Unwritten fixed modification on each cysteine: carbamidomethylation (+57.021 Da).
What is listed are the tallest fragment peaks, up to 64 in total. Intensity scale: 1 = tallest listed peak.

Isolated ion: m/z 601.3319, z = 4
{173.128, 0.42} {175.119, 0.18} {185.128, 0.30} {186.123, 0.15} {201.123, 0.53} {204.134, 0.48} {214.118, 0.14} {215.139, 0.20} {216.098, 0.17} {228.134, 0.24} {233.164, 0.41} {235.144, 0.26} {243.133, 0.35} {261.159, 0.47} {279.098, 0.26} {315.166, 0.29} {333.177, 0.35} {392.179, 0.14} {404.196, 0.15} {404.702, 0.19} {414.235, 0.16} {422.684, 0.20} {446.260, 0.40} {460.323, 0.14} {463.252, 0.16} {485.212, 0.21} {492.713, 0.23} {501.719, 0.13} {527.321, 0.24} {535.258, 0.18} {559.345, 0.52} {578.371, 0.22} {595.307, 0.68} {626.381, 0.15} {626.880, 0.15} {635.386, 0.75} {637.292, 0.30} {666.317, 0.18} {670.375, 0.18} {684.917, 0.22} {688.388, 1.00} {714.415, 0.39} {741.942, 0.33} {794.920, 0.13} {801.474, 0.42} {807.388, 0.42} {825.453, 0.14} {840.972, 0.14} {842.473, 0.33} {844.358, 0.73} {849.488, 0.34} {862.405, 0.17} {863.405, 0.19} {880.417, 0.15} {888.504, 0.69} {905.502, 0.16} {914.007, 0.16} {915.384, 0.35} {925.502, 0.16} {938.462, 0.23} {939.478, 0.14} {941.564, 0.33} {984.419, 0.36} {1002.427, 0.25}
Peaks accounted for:
460.32 → y4
635.39 → y11++
684.92 → y12++
741.94 → y13++
849.49 → y15++
914.01 → y16++
185.13 → b2
626.38 → y11-H2O++
840.97 → y15-NH3++
905.50 → y16-NH3++
626.88 → y11-H2O++ isotope
Hits: {"ALYDIESQNVNTLIRPDGKKK": "90%"}
Chemical formula: C105H176N30O34; Mass error: +0.8 ppm; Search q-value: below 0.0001; Order not fixed by the main ion series: A1-L2, Y3-I5, S7-Q8, N11-D17, G18-K21
Probably co-isolated: M(ox)SHISTGGGASLELLEGK (3+, m/z 601.64): y2 204.13, y3 333.18, y4 446.26, y5 559.35, y6 688.39, y7 801.47, b9 844.36, y8 888.50, b11 1002.43

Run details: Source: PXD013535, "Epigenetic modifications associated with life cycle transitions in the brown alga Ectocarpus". Organism(s): Ectocarpus siliculosus. Conditions of this sample: strain: Ec32; material: histones from isolated nuclei; extract: acid-extracted histones, SDS-PAGE gel band, protease digest. Digestion protease: trypsin. Fragmentation: HCD; instrument: Q Exactive HF-X.